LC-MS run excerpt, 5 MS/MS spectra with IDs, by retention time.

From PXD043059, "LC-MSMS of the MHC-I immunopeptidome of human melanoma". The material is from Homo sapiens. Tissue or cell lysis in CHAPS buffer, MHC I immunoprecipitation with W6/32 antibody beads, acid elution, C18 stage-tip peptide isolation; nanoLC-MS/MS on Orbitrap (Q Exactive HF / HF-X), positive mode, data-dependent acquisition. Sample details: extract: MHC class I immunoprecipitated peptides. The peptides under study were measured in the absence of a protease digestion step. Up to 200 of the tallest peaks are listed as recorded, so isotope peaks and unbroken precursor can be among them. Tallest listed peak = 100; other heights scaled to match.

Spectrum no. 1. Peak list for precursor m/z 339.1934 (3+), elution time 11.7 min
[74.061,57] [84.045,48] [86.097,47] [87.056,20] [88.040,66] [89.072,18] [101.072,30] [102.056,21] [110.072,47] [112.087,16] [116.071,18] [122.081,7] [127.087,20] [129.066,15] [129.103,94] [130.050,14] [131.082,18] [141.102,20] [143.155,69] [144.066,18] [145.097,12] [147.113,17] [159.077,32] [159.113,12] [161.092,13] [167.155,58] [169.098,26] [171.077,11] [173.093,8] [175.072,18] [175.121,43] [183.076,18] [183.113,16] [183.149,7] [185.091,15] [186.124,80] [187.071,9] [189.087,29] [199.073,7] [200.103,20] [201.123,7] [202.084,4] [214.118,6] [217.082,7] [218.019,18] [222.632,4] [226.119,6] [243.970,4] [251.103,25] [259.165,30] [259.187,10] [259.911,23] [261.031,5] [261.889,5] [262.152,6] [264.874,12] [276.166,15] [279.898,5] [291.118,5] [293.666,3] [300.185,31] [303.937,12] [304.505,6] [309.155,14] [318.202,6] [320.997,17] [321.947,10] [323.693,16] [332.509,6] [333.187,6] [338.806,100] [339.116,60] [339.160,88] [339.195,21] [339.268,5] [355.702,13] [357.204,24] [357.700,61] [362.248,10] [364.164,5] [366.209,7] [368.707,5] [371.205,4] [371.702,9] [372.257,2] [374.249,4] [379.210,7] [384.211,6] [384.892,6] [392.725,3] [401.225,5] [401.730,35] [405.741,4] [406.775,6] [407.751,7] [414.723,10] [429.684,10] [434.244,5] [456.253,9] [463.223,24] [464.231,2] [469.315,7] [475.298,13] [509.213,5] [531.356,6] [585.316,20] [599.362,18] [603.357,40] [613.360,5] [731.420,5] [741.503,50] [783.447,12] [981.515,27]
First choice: NVAQQTRAK
Confidence: 99%
Calculated monoisotopic mass: 1014.5570 Da
Share of listed intensity explained: 27%
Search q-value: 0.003
From protein: Myotubularin-related protein 9 (MTMR9, Q96QG7)
Position in protein: 240-248
Labelled peaks:
ion	m/z
y(1)(2+)	74.061
imm(Q-NH3)	84.045
a(1)	87.056
imm(Q)	101.072
imm(R-NH3)	112.087
y(1)-H2O	129.103
y(1)	147.113
a(2)	186.124
y(2)-NH3	201.123
b(2)	214.118
y(5)-NH3(2+)	293.666
precursor-H2O(3+)	333.187
precursor(3+)	339.195
y(6)-H2O(2+)	357.204
y(6)-NH3(2+)	357.700
y(6)(2+)	366.209
y(3)	374.249
y(7)-H2O(2+)	392.725
y(7)(2+)	401.730
y(4)	475.298
y(5)	603.357
y(6)	731.420

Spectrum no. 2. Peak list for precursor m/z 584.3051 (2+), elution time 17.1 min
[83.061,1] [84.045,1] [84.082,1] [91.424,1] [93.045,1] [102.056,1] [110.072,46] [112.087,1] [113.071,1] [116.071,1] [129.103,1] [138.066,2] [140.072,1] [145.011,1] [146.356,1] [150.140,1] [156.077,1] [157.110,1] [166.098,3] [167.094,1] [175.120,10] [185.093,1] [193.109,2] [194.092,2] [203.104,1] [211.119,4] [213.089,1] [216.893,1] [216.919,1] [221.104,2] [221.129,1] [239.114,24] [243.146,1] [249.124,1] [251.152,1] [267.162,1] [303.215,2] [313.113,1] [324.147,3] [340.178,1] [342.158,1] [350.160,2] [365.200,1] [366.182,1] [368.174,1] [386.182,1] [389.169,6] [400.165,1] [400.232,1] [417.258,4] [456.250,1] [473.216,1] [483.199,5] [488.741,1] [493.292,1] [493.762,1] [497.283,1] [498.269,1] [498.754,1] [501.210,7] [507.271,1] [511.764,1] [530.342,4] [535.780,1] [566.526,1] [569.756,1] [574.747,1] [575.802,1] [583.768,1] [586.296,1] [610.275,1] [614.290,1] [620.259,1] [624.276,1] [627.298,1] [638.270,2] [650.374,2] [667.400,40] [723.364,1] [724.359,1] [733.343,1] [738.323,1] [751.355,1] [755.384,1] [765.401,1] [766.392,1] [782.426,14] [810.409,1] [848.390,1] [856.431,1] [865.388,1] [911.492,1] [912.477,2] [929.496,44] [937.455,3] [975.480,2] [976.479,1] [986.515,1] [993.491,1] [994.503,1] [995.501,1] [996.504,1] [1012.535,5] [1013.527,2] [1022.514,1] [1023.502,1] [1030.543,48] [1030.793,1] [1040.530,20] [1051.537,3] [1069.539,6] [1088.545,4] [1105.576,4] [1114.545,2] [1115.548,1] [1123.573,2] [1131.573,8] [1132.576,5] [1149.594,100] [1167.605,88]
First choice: HTFDHINKR
Confidence: 99%
Calculated monoisotopic mass: 1166.5945 Da
Share of listed intensity explained: 64%
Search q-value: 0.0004
From protein: E3 ubiquitin-protein ligase UBR3 (UBR3, Q6ZT12)
Position in protein: 1872-1880
Labelled peaks:
ion	m/z
imm(K-NH3)	84.082
imm(H)	110.072
imm(R-NH3)	112.087
y(1)-H2O	157.110
y(1)	175.120
a(2)	211.119
b(2)-H2O	221.104
internal TF-CO	221.129
b(2)	239.114
internal NK	243.146
internal TF	249.124
internal HI	251.152
y(2)	303.215
b(3)-H2O	368.174
b(3)	386.182
internal FDH	400.165
y(3)-NH3	400.232
y(3)	417.258
y(7)-H2O(2+)	456.250
a(4)	473.216
b(4)-H2O	483.199
b(8)-NH3(2+)	488.741
internal HINK	493.292
b(4)	501.210
y(4)	530.342
a(5)	610.275
b(5)-H2O	620.259
b(5)	638.270
y(5)-NH3	650.374
y(5)	667.400
b(6)-H2O	733.343
b(6)	751.355
y(6)-NH3	765.401
y(6)	782.426
b(7)	865.388
y(7)-H2O	911.492
y(7)-NH3	912.477
y(7)	929.496
b(8)-H2O	975.480
b(8)-H2O 13C	976.479
b(8)	993.491
b(8) 13C	994.503
b(8) 13C2	995.501
b(8) 13C3	996.504
y(8)-H2O	1012.535
y(8)	1030.543
precursor	1167.605

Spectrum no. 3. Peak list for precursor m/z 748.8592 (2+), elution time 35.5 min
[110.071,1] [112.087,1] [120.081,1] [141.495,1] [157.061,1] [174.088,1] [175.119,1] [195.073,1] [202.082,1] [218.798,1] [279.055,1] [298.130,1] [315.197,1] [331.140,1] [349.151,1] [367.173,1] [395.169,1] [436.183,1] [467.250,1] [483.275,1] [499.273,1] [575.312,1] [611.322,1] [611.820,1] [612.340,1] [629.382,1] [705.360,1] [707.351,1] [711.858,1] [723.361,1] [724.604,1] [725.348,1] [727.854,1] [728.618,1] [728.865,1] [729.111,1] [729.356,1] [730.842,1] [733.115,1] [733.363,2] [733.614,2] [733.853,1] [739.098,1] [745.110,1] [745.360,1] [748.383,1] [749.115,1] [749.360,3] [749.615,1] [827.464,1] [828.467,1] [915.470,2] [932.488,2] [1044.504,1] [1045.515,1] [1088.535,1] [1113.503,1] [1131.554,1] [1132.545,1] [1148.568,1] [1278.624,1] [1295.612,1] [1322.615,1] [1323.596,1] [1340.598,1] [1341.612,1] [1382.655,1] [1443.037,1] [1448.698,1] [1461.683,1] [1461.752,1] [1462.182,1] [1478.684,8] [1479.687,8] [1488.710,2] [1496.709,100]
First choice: NSFSESSELGQRR
Confidence: 90%
Calculated monoisotopic mass: 1495.7015 Da
Share of listed intensity explained: 73%
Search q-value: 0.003
From protein: Zinc finger matrin-type protein 3 (ZMAT3, Q9HA38)
Position in protein: 183-195
Labelled peaks:
ion	m/z
imm(R-NH3)	112.087
imm(F)	120.081
a(2)	174.088
y(1)	175.119
b(2)	202.082
b(3)-H2O	331.140
b(3)	349.151
b(4)	436.183
y(4)-NH3	499.273
y(5)	629.382
y(7)-H2O	827.464
y(7)-H2O 13C	828.467
y(8)-NH3	915.470
y(8)	932.488
y(9)-NH3	1044.504
y(9)-NH3 13C	1045.515
y(10)-NH3	1131.554
y(10)	1148.568
y(11)-NH3	1278.624
y(11)	1295.612
b(12)	1322.615
y(12)	1382.655
precursor	1496.709

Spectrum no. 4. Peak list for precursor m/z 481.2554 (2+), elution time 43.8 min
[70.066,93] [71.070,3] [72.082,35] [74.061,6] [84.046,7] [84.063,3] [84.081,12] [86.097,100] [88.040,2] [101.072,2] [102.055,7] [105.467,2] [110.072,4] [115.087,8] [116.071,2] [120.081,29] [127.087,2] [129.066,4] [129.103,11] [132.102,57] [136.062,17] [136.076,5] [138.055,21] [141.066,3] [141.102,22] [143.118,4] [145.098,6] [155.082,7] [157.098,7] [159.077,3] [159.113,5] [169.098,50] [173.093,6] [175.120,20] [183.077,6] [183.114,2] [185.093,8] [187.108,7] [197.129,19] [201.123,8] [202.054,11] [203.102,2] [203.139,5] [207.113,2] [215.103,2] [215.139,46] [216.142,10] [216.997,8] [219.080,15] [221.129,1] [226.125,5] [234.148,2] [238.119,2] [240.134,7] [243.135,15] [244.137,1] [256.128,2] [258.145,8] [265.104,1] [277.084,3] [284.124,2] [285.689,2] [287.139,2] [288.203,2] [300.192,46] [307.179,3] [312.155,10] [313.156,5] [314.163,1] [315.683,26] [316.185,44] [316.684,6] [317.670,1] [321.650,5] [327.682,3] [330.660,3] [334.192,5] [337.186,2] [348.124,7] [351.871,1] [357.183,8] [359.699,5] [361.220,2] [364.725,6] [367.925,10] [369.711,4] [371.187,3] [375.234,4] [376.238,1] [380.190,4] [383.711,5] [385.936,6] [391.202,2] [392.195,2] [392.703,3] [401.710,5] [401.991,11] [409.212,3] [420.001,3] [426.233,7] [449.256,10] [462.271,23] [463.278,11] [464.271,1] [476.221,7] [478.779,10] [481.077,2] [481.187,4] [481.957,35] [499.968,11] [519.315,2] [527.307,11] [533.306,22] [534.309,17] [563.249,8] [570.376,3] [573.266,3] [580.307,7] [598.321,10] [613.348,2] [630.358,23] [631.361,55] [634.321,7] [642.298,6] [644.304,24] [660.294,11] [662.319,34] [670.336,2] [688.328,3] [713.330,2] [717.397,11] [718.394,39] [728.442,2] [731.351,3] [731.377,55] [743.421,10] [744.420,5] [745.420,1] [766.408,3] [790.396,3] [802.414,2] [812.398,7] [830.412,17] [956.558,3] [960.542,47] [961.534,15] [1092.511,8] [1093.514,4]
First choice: AM(ox)EKSVPAI
Confidence: 99%
Calculated monoisotopic mass: 960.4950 Da
Share of listed intensity explained: 33%
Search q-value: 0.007
From protein: Zinc finger and BTB domain-containing protein 40 (ZBTB40, Q9NUA8)
Position in protein: 633-641
Labelled peaks:
ion	m/z
imm(P)	70.066
imm(P) 13C	71.070
imm(V)	72.082
imm(E-H2O)	84.046
imm(K-NH3)	84.081
imm(L/I)	86.097
imm(E)	102.055
y(1)	132.102
b(2)-CH4SO	155.082
y(2)	203.139
b(2)	219.080
b(3)-CH4SO	284.124
y(3)	300.192
b(3)	348.124
b(7)-H2O(2+)	371.187
b(7)(2+)	380.190
precursor-CH4SO(2+)	449.256
b(4)	476.221
b(5)	563.249
b(6)-CH4SO	598.321
a(6)	634.321
b(6)-H2O	644.304
b(6)	662.319
b(8)-CH4SO	766.408
a(8)	802.414
b(8)-H2O	812.398
b(8)	830.412

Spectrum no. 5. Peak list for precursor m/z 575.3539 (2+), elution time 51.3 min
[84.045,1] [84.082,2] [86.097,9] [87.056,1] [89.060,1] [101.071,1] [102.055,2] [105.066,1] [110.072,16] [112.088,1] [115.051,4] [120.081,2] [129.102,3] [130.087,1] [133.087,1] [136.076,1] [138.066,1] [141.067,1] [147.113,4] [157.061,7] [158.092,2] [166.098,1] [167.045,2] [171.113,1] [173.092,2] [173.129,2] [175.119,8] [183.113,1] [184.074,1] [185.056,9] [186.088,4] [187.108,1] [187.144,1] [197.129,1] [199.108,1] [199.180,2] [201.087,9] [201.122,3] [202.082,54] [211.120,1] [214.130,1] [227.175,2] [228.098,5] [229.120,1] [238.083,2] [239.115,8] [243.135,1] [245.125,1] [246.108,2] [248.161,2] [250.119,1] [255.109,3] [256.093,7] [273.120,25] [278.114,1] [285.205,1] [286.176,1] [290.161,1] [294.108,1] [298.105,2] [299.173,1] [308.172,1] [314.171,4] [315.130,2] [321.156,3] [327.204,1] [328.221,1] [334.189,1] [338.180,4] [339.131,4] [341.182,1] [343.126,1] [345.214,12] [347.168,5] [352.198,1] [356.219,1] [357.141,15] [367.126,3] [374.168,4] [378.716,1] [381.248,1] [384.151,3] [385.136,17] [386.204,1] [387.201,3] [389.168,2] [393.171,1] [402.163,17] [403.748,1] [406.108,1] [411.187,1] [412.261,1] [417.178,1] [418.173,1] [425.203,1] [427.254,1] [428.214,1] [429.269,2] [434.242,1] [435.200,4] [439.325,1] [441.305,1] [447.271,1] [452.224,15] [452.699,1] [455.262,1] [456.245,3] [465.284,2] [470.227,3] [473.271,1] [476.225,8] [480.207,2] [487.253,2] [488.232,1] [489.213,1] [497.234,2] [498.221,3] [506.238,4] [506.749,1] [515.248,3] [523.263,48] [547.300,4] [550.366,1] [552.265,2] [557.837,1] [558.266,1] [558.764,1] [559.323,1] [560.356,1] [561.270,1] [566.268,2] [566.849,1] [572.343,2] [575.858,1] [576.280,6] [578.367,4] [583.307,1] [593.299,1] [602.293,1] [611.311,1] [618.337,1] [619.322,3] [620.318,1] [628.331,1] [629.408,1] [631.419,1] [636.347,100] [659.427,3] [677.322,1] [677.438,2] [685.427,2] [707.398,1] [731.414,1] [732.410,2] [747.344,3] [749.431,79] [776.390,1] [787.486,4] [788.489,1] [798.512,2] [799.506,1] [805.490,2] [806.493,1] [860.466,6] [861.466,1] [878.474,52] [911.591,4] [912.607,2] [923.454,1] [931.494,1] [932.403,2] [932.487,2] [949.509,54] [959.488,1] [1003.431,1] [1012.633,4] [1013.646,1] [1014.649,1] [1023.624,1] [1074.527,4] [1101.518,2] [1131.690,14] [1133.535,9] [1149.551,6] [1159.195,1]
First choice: HTILLVQPTK
Confidence: 90%
Calculated monoisotopic mass: 1148.6917 Da
Share of listed intensity explained: 11%
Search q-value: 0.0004
From protein: Enhancer of rudimentary homolog (ERH, P84090)
Position in protein: 3-12
Labelled peaks:
ion	m/z
imm(Q-NH3)	84.045
imm(K-NH3)	84.082
imm(L/I)	86.097
imm(Q)	101.071
imm(H)	110.072
y(1)-H2O	129.102
y(1)-NH3	130.087
y(1)	147.113
a(2)	211.120
b(2)	239.115
y(2)	248.161
y(3)-H2O	327.204
b(3)-H2O	334.189
y(3)	345.214
b(3)	352.198
b(4)-H2O	447.271
y(4)-H2O	455.262
y(4)-NH3	456.245
b(4)	465.284
y(4)	473.271
b(5)-H2O	560.356
y(5)	572.343
b(5)	578.367
b(6)-H2O	659.427
b(6)	677.438
y(6)	685.427
b(7)-H2O	787.486
b(7)-H2O 13C	788.489
y(7)	798.512
b(7)	805.490
b(7) 13C	806.493
y(8)	911.591
Probably co-isolated: SNAEILANYR (2+, m/z 575.80): y(1) 175.119, b(2) 202.082, b(3) 273.120, b(4) 402.163, y(3) 452.224, b(5) 515.248, y(4) 523.263, b(6) 628.331, y(5) 636.347, y(6) 749.431, y(7) 878.474, y(8) 949.509